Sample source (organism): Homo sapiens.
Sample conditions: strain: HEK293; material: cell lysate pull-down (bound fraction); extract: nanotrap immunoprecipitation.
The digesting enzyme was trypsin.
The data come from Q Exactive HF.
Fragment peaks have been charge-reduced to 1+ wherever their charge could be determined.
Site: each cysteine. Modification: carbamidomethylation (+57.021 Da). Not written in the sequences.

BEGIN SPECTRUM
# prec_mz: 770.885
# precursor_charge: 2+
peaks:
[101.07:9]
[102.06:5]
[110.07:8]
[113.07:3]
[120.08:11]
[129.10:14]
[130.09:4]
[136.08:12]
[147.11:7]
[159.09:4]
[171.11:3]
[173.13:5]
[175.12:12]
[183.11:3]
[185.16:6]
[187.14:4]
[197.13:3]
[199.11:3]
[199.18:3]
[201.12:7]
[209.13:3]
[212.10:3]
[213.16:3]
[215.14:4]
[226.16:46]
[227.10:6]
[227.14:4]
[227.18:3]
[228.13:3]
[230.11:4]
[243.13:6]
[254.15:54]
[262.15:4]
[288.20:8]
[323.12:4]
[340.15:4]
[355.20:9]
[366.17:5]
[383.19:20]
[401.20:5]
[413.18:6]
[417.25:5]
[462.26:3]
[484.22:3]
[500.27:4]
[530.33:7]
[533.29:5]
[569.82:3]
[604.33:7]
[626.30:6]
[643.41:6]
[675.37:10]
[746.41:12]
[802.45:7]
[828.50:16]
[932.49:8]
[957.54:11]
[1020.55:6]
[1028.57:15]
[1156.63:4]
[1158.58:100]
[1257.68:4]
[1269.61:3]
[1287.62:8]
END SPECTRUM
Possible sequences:
1. [Delta:H(2)C(2)]-NLEPEWAAAASEVK [moderate, 80%]
2. another sequence or form [very weak, 20%]
Precursor neutral mass: 1539.755 Da
Fragment ions:
1158.58,y11
254.15,b2
226.16,a2
383.19,b3
129.10,y1-H2O
746.41,y8
675.37,y7
355.20,a3
1287.62,y12
932.49,y9
604.33,y6
147.11,y1
626.30,internal PEWAAA
243.13,internal LE
227.10,internal EP
413.18,internal PEW
102.06,E immonium
533.29,y5
366.17,b3-NH3
215.14,internal LE-CO
230.11,internal AAS
159.09,W immonium
130.09,y1-NH3
1269.61,y12-H2O
199.11,internal EP-CO
113.07,a1
212.10,internal AAS-H2O
484.22,internal PEWA
462.26,y4